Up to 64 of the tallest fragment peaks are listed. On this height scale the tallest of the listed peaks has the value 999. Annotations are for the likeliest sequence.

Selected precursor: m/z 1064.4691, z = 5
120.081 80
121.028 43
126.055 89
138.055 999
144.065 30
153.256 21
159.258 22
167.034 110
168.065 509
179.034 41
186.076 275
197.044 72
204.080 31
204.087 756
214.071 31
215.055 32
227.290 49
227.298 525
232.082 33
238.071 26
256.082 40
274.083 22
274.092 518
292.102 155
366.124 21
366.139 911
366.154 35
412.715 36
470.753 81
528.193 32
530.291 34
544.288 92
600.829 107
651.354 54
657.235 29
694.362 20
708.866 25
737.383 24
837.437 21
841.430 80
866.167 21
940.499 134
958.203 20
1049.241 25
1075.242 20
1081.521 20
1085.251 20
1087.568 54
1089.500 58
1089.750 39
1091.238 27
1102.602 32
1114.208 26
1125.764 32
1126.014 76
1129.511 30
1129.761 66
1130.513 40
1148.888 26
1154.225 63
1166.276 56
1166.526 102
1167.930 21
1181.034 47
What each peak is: no assignments
Plausible peptides: no confident match

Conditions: The specimen is from Homo sapiens. Cleaved with trypsin. Measured on Orbitrap Exploris 480 (HCD).